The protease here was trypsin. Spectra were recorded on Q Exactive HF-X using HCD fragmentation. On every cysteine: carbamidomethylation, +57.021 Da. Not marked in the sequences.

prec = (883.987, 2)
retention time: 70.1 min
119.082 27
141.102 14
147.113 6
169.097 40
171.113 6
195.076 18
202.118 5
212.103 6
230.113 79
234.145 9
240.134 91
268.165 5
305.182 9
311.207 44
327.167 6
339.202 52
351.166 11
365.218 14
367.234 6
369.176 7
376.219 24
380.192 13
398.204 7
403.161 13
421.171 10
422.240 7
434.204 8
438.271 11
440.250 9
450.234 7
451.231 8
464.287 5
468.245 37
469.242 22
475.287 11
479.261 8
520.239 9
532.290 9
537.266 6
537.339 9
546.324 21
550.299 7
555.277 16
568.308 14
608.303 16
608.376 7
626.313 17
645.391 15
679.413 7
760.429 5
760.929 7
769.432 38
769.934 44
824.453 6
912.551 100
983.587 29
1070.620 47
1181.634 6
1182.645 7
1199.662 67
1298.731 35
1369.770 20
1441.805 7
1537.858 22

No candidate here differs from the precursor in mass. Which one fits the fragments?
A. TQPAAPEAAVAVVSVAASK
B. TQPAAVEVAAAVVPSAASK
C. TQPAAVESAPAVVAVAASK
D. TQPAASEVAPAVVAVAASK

Answer: C

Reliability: 0.99
Fragment assignments: 141.10: internal PA-CO, 147.11: y1, 169.10: internal PA, 171.11: internal AV, 202.12: a2, 212.10: b2-H2O, 230.11: b2, 234.15: y2, 240.13: internal PAA, 268.17: internal PAV, 305.18: y3, 327.17: b3, 339.20: internal PAAV, 367.23: internal PAVV, 376.22: y4, 380.19: b4-H2O, 398.20: b4, 438.27: internal PAVVA, 451.23: b5-H2O, 468.25: internal PAAVE, 469.24: b5, 475.29: y5, 537.34: internal PAVVAV, 546.32: y6, 550.30: b6-H2O, 555.28: internal PAAVES, 568.31: b6, 645.39: y7, 760.43: y17-H2O++, 760.93: y17-H2O++ M+1, 769.43: y17++, 769.93: y17++ M+1, 824.45: y18-H2O++, 912.55: y10, 983.59: y11, 1070.62: y12, 1182.65: y13-NH3, 1199.66: y13, 1298.73: y14, 1369.77: y15, 1537.86: y17